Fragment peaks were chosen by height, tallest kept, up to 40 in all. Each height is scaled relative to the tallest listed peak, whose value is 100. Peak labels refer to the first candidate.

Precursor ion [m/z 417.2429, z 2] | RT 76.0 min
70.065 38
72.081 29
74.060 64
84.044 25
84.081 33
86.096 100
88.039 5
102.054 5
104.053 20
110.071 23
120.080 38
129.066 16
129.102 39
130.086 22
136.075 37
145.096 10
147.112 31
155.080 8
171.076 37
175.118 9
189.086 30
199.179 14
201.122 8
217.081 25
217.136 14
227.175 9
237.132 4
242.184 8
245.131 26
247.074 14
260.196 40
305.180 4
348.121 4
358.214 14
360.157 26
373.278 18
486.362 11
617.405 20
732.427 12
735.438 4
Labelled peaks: 147.112 y1 +K | 260.196 y2 +L | 373.278 y3 +I | 486.362 y4 +L | 617.405 y5 +M | 732.427 y6 +D | 217.081 b2 +TD | 348.121 b3 +M | 129.102 y1-H2O | 130.086 y1-NH3 | 242.184 y2-H2O | 74.060 a1 | 189.086 a2 | 199.179 internal-LI-CO | 217.136 internal-ML-CO | 227.175 internal-LI | 245.131 internal-ML | 247.074 internal-DM | 358.214 internal-MLI | 360.157 internal-DML | 84.081 K-NH3 immonium | 86.096 L/I immonium | 88.039 D immonium | 104.053 M immonium
Possible sequences:
* TDMLILK (confidence 99%)
Calculated mass: 832.4728 Da; Bond coverage: 6 of 6; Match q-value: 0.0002; Protein: PSMD1 (MEDL_53871, A0A8S3UG90); Residues the ladder does not order: none

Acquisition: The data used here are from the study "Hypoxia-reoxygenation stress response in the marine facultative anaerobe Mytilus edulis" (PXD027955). The sample under study is from Mytilus edulis. Conditions of this sample: material: digestive gland mitochondria; extract: phosphoprotein enrichment; treatment: hypoxia-reoxygenation (10 min anoxia, 15 min reoxygenation). The protease used was trypsin. Acquisition instrument: Q Exactive.